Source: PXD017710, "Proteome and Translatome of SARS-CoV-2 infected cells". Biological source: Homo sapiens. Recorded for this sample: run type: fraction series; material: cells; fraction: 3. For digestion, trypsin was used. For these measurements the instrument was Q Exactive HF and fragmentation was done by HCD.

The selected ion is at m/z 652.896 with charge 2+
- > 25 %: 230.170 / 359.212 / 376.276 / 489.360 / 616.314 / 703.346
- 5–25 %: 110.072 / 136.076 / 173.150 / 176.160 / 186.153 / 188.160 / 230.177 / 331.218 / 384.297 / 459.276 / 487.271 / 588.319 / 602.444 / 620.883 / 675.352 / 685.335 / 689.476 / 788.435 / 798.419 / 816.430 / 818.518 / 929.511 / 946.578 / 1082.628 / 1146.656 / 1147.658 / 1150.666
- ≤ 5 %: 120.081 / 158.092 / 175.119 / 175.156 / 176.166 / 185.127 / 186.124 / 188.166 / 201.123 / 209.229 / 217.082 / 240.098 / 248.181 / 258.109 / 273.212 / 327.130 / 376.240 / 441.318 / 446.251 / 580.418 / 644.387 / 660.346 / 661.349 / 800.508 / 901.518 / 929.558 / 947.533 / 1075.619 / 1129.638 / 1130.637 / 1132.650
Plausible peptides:
  [+229.1629]-EQESILK[+229.1629] - uncertain, 50%
  [+229.1629]-EQESLIK[+229.1629] - uncertain, 50%
Neutral mass: 1303.777 Da
What each peak is (top candidate): internal-SI (201.123); internal-ES (217.082); tag ion (230.170); internal-QE-H2O (240.098); internal-QE (258.109); a1 (331.218); b1 (359.212); y1 (376.276); a2 (459.276); b2 (487.271); y2 (489.360); a3 (588.319); y3 (602.444); b3 (616.314); prec-NH3++ (644.387); a4 (675.352); b4-H2O (685.335); y4 (689.476); b4 (703.346); a5 (788.435); b5-H2O (798.419); y5-H2O (800.508); b5 (816.430); y5 (818.518); a6 (901.518); b6 (929.511); y6-NH3 (929.558); y6 (946.578)